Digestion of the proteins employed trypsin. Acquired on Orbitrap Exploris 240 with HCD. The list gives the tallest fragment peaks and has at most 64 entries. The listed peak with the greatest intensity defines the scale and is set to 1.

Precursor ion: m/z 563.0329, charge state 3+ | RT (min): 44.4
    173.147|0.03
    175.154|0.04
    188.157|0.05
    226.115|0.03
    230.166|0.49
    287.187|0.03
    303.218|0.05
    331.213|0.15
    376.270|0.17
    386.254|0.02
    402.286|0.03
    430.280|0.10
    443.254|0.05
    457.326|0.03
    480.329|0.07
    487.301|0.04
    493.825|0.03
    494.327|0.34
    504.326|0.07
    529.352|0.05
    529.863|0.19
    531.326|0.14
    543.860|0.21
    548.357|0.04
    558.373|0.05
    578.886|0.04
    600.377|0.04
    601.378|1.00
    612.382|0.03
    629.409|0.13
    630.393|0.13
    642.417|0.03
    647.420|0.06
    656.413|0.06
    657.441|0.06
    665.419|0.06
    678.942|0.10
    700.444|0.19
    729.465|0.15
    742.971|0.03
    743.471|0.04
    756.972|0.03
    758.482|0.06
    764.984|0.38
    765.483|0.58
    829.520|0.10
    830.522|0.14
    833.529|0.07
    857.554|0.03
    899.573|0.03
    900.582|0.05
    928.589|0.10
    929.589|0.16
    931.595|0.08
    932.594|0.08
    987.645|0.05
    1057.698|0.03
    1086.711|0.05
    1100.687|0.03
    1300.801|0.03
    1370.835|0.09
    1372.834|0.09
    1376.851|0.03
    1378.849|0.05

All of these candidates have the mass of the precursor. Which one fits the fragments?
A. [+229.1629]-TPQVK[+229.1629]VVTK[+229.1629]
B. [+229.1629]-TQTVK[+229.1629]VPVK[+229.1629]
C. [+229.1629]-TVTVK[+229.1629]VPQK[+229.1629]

Select C ([+229.1629]-TVTVK[+229.1629]VPQK[+229.1629]). In terms of matched b and y ions, the counts are 4 for A, 5 for B and 18 for C.

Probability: 0.99
Peak assignments:
ion	m/z
y1	376.270
y2	504.326
y3	601.378
y4	700.444
y5	1057.698
y5++	529.352
y6++	578.886
y7++	629.409
y8++	678.942
b1	331.213
b2	430.280
b3	531.326
b4	630.393
b5	987.645
b5++	494.327
b6	1086.711
b6++	543.860
b8++	656.413
y2-NH3	487.301
b4-H2O	612.382
a1	303.218
a2	402.286
internal PQ	226.115
internal VK[+229.1629]	457.326
internal TVK[+229.1629]	558.373
internal VTVK[+229.1629]	657.441
intact tag	230.166